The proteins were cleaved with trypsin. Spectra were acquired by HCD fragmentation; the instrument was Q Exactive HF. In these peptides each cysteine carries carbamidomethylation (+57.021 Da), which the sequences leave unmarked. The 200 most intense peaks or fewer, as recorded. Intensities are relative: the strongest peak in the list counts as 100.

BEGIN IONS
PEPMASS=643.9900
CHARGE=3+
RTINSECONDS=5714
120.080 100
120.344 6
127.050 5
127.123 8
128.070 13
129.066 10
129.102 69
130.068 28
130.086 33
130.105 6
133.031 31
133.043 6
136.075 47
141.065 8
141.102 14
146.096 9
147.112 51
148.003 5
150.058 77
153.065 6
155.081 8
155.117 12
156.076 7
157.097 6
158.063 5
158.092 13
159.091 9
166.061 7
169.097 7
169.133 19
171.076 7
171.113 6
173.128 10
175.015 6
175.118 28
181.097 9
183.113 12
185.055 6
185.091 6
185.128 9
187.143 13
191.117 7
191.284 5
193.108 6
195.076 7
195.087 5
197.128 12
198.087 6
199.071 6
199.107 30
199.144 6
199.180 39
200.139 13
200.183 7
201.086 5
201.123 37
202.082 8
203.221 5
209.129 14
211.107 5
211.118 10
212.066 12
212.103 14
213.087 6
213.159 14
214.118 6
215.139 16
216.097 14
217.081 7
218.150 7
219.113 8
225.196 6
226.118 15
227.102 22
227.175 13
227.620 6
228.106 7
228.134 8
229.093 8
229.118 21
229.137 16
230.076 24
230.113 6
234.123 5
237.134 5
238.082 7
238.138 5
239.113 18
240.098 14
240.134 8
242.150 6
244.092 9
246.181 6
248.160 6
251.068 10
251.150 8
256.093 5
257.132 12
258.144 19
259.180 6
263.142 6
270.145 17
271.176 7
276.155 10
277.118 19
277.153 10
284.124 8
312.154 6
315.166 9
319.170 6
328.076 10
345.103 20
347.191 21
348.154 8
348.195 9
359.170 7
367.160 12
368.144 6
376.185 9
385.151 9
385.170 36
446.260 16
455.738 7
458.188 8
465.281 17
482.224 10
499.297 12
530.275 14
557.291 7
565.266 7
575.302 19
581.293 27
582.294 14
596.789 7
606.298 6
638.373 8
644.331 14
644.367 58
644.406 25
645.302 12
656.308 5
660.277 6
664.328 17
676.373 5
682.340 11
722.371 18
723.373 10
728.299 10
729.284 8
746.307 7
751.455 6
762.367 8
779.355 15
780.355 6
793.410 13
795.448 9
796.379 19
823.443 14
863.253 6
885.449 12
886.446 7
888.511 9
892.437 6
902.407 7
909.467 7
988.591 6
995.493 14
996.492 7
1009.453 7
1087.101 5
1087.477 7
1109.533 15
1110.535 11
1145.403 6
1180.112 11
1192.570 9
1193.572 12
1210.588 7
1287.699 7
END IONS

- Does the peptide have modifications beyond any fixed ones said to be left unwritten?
  Yes, report an acetaldehyde adduct on the N-terminus.

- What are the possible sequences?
  #1 (+26.02)-KDDPVTNLNNAFEVAEK	0.85

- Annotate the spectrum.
  120.08 Imm-F, 127.12 a1, 129.10 y1-H2O, 130.07 y2-NH3++, 130.09 y1-NH3, 130.11 y1-H2O isotope, 147.11 y1, 155.12 b1, 242.15 a2, 258.14 y2-H2O, 270.15 b2, 276.16 y2, 312.15 internal-DPV, 315.17 internal-VTN, 347.19 y3, 348.15 internal-AFE, 348.20 y3 isotope, 367.16 b3-H2O, 368.14 b3-NH3, 376.19 internal-FEV, 385.17 b3, 446.26 y4, 482.22 b4, 557.29 y5-H2O, 575.30 y5, 581.29 b5, 582.29 b5 isotope, 664.33 b6-H2O, 682.34 b6, 722.37 y6, 723.37 y6 isotope, 779.36 b7-NH3, 780.36 b7-NH3 isotope, 793.41 y7, 796.38 b7, 909.47 b8